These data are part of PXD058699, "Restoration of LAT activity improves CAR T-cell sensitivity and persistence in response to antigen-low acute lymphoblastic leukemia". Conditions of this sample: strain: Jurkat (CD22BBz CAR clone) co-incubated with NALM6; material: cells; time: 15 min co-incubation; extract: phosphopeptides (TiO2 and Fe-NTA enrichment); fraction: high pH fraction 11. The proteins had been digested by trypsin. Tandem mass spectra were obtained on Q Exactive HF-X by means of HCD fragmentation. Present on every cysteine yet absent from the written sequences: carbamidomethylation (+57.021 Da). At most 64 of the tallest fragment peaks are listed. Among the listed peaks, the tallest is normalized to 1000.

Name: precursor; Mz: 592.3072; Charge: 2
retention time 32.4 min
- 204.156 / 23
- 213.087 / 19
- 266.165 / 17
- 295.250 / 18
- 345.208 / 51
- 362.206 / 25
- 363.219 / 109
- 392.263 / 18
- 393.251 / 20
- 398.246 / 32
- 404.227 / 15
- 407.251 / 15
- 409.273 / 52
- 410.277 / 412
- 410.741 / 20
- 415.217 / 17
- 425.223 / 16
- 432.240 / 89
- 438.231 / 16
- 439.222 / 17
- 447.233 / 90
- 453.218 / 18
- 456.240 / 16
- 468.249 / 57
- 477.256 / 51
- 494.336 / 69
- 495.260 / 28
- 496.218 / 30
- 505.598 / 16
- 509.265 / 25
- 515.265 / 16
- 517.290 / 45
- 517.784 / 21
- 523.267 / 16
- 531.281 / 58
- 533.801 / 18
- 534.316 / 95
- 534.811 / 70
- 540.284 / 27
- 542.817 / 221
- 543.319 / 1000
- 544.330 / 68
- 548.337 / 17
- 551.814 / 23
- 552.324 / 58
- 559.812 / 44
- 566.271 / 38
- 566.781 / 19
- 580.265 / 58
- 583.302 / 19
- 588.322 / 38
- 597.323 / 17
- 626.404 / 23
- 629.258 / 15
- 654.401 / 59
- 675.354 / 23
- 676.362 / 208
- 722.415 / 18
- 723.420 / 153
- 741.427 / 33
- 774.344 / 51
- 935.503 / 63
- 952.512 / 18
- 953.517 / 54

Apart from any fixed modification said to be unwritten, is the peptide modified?
Yes. Modification(s): a heavy SILAC label on R1, a SILAC label on K2, phosphorylation on S6 and a SILAC label on K9.

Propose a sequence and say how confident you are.
R(+6.02)K(+4.03)DPFS(+79.97)PDK(+4.03) - 99%

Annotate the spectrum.
precursor-H3PO4 2+ 543.319, b3 410.277, y6-H3PO4 676.362, b6-H3PO4 723.420, y3 363.219, y4-H3PO4 432.240, b8-H3PO4 935.503, b5 654.401, b8-H3PO4 2+ 468.249, y6 774.344, y3-H2O 345.208, a5 626.404, b7-H3PO4 2+ 410.741, b3-NH3 393.251, internal-DP 213.087, precursor-H2O 2+ 583.302, b2 295.250, b3-H2O 392.263, y2 266.165

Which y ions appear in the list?
y2, y3 and y6.

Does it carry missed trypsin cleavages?
The peptide contains none.

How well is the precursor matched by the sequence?
With a calculated m/z of 592.3063, the error comes to +1.4 ppm.